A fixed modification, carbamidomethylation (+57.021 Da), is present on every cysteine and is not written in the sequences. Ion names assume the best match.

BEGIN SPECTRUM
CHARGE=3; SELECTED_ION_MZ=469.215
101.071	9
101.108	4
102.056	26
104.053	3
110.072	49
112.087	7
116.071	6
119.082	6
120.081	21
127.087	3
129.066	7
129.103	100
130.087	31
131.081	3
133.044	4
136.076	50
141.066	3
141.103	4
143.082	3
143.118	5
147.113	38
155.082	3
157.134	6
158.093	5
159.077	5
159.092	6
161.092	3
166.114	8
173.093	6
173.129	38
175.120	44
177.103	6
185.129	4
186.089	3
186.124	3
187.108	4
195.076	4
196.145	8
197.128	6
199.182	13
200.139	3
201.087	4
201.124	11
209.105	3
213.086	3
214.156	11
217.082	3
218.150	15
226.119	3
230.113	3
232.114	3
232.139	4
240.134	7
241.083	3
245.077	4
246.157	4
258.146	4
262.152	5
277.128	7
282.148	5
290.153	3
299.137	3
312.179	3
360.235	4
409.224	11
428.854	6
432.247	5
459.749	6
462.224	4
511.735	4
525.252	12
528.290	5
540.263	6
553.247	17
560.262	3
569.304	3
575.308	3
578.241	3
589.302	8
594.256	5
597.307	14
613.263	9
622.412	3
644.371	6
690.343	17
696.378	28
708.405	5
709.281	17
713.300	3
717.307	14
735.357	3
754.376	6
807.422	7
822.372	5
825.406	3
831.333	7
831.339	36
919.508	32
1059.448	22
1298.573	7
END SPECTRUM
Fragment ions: 147.113 = y1 +K, 218.150 = y2 +A, 462.224 = y4 +DE, 575.308 = y5 +I, 690.343 = y6 +D, 553.247 = b5, 277.128 = b5^2, 831.339 = b7 +YD, 1059.448 = b9 +ID, 129.103 = y1-H2O, 130.087 = y1-NH3, 200.139 = y2-H2O, 201.124 = y2-NH3, 525.252 = a5, 101.108 = immonium K, 102.056 = immonium E, 110.072 = immonium H, 112.087 = immonium R-NH3, 136.076 = immonium Y
Shortlist:
1. SGRDHYDIDEAK - 99%
PTMs: none | Chemical formula: C58H88N18O23 | Protein: Structural maintenance of chromosomes protein (Tb05.6E7.170, Q57UB5) | Organism: Trypanosoma brucei | Observed mass: 1404.623 Da | Order taken from the database: S1-H5

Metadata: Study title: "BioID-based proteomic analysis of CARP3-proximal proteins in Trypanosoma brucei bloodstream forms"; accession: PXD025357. Species of origin: Trypanosoma brucei. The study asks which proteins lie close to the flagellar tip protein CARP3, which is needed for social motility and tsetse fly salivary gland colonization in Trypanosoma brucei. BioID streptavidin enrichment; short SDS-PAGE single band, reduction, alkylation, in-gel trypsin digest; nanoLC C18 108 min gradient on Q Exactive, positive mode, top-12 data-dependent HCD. Proteolysis was carried out with trypsin. Data acquired on Q Exactive. Note that fragments of known charge are reported as if singly charged.